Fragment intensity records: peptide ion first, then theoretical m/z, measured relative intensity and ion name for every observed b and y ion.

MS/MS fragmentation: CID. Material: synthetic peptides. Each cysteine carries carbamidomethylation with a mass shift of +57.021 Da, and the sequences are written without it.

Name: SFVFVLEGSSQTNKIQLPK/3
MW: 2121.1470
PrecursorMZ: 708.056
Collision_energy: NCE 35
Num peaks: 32
235.108 8 b2
243.158 2 y4^2
244.166 3 y2
334.176 9 b3
357.250 2 y3
420.769 2 y7^2
471.293 3 y8^2
481.245 7 b4
485.308 1 y4
535.322 5 y9^2
578.838 10 y10^2
580.313 12 b5
598.392 3 y5
622.354 10 y11^2
650.865 46 y12^2
693.397 17 b6
715.386 10 y13^2
726.487 2 y6
762.888 4 b14^2
771.928 67 y14^2
819.430 4 b15^2
821.462 40 y15^2
822.440 14 b7
840.530 4 y7
879.461 5 b8
883.460 7 b16^2
894.996 67 y16^2
940.002 13 b17^2
941.578 5 y8
944.531 100 y17^2
966.493 4 b9
988.528 4 b18^2

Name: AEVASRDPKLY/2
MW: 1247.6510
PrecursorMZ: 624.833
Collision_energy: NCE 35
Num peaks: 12
201.087 2 b2
295.165 3 y2
300.155 2 b3
423.260 1 y3
477.754 6 b9^2
520.313 64 y4
534.296 38 b10^2
614.326 1 b6
729.353 100 b7
878.473 2 y7
949.510 2 y8
954.500 7 b9

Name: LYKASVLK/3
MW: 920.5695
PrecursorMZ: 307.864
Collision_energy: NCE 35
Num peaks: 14
147.113 2 y1
238.647 1 b4^2
259.171 2 y5^2
260.197 6 y2
277.155 3 b2
282.163 1 b5^2
323.218 15 y6^2
331.697 1 b6^2
359.265 3 y3
388.239 2 b7^2
404.750 100 y7^2
405.250 45 b3
446.297 2 y4
517.334 6 y5

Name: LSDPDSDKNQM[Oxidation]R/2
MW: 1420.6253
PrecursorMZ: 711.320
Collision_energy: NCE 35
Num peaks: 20
316.150 1 b3
447.709 7 y7^2
450.213 2 y3
505.222 2 y8^2
528.230 1 b5
550.746 1 b10^2
553.748 100 y9^2
564.256 6 y4
611.262 13 y10^2
615.262 2 b6
624.264 2 b11^2
654.778 2 y11^2
692.351 17 y5
730.289 4 b7
807.378 5 y6
894.410 7 y7
1009.437 1 y8
1100.485 2 b10
1106.490 3 y9
1247.521 2 b11

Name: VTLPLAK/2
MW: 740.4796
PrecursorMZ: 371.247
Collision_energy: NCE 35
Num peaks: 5
201.123 33 b2
271.189 2 y5^2
428.287 26 y4
541.371 100 y5
642.419 28 y6

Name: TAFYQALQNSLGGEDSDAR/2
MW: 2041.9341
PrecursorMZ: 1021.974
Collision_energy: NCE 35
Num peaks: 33
361.183 3 y3
448.215 8 y4
483.224 4 b4
563.242 15 y5
611.282 7 b5
682.320 8 b6
692.285 8 y6
749.306 41 y7
780.866 5 y15^2
795.404 14 b7
806.328 100 y8
862.398 18 y16^2
919.412 29 y9
923.462 19 b8
935.932 19 y17^2
971.451 5 y18^2
1006.444 40 y10
1037.505 8 b9
1120.487 58 y11
1124.537 11 b10
1237.621 27 b11
1248.545 40 y12
1294.643 19 b12
1351.664 5 b13
1361.629 40 y13
1432.666 25 y14
1480.707 22 b14
1560.725 21 y15
1595.734 10 b15
1682.766 4 b16
1723.788 4 y16
1797.793 10 b17
1868.830 8 b18

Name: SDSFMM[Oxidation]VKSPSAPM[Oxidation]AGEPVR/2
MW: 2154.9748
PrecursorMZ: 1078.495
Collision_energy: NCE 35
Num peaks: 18
371.240 13 y3
715.243 7 b6
814.311 27 b7
860.415 13 y16^2
872.429 27 y8
942.406 7 b8
943.467 7 y9
977.465 73 y18^2
1029.438 47 b9
1030.499 27 y10
1034.979 13 y19^2
1127.551 87 y11
1214.583 100 y12
1284.560 13 b12
1342.678 47 y13
1441.747 20 y14
1785.749 7 b17
1981.870 7 b19

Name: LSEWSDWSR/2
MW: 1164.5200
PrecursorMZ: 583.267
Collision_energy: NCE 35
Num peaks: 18
175.119 2 y1
201.123 10 b2
262.151 21 y2
330.166 13 b3
418.688 1 y6^2
448.230 33 y3
483.209 18 y7^2
516.245 28 b4
526.725 9 y8^2
563.257 33 y4
603.277 6 b5
650.289 100 y5
718.304 14 b6
836.369 95 y6
904.384 8 b7
965.411 59 y7
991.416 3 b8
1052.443 22 y8